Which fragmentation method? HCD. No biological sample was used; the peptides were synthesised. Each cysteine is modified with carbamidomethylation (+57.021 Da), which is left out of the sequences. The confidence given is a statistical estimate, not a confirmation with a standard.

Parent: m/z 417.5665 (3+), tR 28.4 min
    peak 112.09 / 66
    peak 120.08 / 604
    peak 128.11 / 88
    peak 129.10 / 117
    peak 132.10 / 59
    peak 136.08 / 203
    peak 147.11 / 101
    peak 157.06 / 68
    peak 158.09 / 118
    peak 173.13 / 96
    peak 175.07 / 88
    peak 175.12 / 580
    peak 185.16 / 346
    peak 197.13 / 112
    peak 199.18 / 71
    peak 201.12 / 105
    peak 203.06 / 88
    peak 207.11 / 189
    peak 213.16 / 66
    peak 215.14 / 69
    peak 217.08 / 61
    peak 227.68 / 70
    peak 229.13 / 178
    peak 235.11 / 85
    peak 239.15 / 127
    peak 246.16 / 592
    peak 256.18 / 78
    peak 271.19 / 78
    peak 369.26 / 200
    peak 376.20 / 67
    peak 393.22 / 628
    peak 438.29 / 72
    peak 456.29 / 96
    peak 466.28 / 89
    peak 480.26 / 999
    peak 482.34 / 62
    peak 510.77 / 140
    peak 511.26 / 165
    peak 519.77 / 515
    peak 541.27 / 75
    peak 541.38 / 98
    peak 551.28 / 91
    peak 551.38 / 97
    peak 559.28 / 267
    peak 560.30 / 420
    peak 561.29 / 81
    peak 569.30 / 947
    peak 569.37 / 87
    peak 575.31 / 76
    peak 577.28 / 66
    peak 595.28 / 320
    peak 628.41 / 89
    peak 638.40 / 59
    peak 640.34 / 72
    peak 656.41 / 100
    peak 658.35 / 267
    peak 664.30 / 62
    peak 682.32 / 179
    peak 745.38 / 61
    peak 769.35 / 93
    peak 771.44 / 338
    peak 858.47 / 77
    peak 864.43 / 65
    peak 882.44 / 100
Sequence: LVRLSSDSFAR (very strong)
PTMs: none
Formula: C54H91N17O17
Calculated mass: 1249.6779 Da
Matched intensity: 78%
Bond coverage: 10 of 10
Fragment assignments:
y1 +R 175.12
y2 +A 246.16
y3 +F 393.22
y4 +S 480.26
y5 +D 595.28
y6 +S 682.32
y7 +S 769.35
y8 +L 882.44
y9²⁺ +R 519.77
y10²⁺ +V 569.30
b2 +LV 213.16
b3 +R 369.26
b4 +L 482.34
b5 +S 569.37
b6 +S 656.41
b7 +D 771.44
b8 +S 858.47
y1-NH3 158.09
y2-NH3 229.13
y3-NH3 376.20
y5-H2O 577.28
y6-H2O 664.30
y9-H2O²⁺ 510.77
y10-H2O²⁺ 560.30
b6-H2O 638.40
a2 185.16
a5 541.38
a6 628.41
SS-H2O internal 157.06
LS-CO internal 173.13
SS internal 175.07
LS internal 201.12
SD internal 203.06
SF-CO internal 207.11
SF internal 235.11
VR internal 256.18
VRLS internal 456.29
imm R-NH3 112.09
imm F 120.08